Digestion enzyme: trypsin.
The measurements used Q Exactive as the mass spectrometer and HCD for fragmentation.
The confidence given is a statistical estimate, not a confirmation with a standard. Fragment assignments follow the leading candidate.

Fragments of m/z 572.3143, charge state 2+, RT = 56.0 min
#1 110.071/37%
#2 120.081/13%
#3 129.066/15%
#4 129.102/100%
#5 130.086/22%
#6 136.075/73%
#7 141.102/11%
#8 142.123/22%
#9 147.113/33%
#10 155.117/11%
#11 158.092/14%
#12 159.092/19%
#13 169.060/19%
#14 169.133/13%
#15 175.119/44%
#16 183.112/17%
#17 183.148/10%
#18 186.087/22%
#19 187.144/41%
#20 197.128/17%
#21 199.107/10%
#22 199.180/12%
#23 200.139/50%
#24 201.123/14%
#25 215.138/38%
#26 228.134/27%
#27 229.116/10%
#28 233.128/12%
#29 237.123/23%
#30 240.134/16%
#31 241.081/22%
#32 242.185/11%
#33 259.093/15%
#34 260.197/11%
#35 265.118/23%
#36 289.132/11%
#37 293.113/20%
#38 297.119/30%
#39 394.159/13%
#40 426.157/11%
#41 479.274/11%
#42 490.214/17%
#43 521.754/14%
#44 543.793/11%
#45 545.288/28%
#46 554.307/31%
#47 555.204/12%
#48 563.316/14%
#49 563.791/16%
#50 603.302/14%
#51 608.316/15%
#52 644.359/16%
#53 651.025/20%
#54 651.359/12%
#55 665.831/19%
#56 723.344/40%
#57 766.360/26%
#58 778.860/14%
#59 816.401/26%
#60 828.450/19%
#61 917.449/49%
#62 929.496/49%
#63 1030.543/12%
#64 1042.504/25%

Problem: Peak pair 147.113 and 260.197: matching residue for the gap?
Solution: The gap comes to 113.084. The residue that fits is leucine or isoleucine (L/I), residue mass 113.084.

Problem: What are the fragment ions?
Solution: 147.113 [y1]; 260.197 [y2]; 828.450 [y6]; 929.496 [y7]; 1030.543 [y8]; 215.138 [b2]; 129.102 [y1-H2O]; 130.086 [y1-NH3]; 242.185 [y2-H2O]; 197.128 [b2-H2O]; 187.144 [a2]; 563.316 [p-H2O++]; 394.159 [internal TYE]; 136.075 [Imm-Y]

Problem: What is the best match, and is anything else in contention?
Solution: LTTYEYIIK (99%)

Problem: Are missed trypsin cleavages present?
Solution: None.

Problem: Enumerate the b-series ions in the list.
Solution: b2.